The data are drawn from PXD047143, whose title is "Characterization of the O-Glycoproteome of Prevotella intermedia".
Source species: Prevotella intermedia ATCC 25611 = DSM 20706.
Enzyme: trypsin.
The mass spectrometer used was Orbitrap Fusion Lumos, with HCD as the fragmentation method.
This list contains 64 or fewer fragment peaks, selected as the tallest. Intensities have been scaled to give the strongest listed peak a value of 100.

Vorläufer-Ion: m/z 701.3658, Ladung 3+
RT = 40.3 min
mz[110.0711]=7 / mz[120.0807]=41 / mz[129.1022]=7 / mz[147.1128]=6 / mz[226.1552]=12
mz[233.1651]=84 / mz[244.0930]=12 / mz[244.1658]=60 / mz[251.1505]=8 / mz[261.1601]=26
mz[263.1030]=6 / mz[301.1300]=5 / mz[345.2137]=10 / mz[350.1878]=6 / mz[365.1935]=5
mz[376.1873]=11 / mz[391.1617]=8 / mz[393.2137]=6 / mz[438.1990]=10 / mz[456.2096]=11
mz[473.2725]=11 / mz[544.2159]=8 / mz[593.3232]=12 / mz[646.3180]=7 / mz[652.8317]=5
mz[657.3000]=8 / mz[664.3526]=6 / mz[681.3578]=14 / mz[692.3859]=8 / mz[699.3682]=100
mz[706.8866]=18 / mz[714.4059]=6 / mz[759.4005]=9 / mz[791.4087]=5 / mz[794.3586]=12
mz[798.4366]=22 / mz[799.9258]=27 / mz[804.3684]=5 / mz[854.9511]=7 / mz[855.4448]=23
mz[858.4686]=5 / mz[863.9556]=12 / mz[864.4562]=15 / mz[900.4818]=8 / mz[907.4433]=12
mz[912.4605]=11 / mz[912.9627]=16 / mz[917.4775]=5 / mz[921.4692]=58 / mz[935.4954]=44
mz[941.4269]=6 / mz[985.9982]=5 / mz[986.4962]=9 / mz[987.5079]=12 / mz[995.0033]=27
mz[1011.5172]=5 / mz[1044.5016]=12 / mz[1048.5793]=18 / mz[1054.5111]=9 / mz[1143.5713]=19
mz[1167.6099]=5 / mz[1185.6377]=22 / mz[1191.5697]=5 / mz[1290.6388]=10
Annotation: 147.11 is y(1) +K | 244.17 is y(2) +P | 345.21 is y(3) +T | 473.27 is y(5) +GA | 699.37 is y(7) +PE | 350.19 is y(7)++ | 798.44 is y(8) +V | 935.50 is y(9) +H | 1048.58 is y(10) +I | 1185.64 is y(11) +H | 593.32 is y(11)++ | 706.89 is y(13)++ +NI | 799.93 is y(14)++ +W | 863.96 is y(15)++ +Q | 921.47 is y(16)++ +D | 995.00 is y(17)++ +F | 261.16 is b(2) +IF | 376.19 is b(3) +D | 804.37 is b(6) +QWN | 1054.51 is b(8) +IH | 652.83 is b(10)++ +IH | 129.10 is y(1)-H2O | 226.16 is y(2)-H2O | 681.36 is y(7)-H2O | 917.48 is y(9)-H2O | 791.41 is y(14)-NH3++ | 854.95 is y(15)-H2O++ | 855.44 is y(15)-NH3++ | 912.46 is y(16)-H2O++ | 912.96 is y(16)-NH3++ | 986.00 is y(17)-H2O++ | 986.50 is y(17)-NH3++ | 233.17 is a(2) | 244.09 is int DQ | 251.15 is int IH | 263.10 is int FD | 301.13 is int WN | 365.19 is int NIH | 391.16 is int FDQ | 456.21 is int PEGAT | 544.22 is int DQWN | 110.07 is immonium H | 120.08 is immonium F | 864.46 is y(15)++ isotope
Putative peptide: IFDQWNIHIHVPEGATPK
Conf.: confident, 99%
Next best: none in contention
Mods: none | Chemical formula: C98H144N26O26 | Share of listed intensity explained: 83% | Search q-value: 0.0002 | From protein: Lon protease (lon, A0A2M8TTH5) | Position in protein: 686-703 | Organism: Prevotella intermedia | Residues whose order the peaks leave open: P12-E13, G14-A15